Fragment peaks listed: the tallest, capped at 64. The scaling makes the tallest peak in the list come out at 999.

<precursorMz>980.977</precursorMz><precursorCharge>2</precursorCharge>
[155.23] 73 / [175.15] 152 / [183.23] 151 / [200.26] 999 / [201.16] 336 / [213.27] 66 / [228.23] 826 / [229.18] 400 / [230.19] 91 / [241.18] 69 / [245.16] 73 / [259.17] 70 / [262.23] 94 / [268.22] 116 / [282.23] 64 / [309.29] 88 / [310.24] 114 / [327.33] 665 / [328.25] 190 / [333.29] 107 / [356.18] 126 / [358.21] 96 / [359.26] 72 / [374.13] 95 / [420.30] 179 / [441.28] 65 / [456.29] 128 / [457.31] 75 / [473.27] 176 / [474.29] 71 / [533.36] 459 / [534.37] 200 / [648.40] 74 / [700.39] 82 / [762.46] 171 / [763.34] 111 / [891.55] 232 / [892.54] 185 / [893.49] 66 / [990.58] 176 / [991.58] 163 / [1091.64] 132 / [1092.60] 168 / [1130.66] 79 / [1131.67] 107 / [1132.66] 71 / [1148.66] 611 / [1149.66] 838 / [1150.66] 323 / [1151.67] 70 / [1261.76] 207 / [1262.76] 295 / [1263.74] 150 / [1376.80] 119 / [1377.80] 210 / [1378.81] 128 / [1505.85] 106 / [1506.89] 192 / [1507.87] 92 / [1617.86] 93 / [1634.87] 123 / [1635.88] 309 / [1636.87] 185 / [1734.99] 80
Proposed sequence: NLVEEDIGTVENDLSASR
P(correct): 99%
PTMs: none | Cleavages seen: 16 of 17 | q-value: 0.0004 | Taxon: Apis mellifera | Specificity: one end was not made by the enzyme
Annotation: 200.26: a2; 228.23: b2; 327.33: b3; 1148.66: y11; 533.36: y5; 891.55: y8; 1261.76: y12; 534.37: y5 iso1; 420.30: y4; 990.58: y9; 762.46: y7; 175.15: y1; 1091.64: y10; 456.29: b4; 1634.87: y15; 1376.80: y13; 310.24: b3-NH3; 333.29: y3; 1131.67: y11-NH3; 1505.85: y14; 262.23: y2; 1617.86: y15-NH3; 309.29: b3-H2O; 700.39: b6; 1130.66: y11-H2O; 648.40: y6; 245.16: y2-NH3; 1132.66: y11-NH3 iso1

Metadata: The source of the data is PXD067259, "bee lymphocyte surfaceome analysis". The sample was taken from Apis mellifera. Recorded for this sample: material: hemocytes; extract: cell-surface tryptic shaving peptides. Protein digestion was performed with trypsin. Data were collected with HCD fragmentation on Orbitrap Exploris 240. The fragment scans are low resolution (about ±0.5 m/z).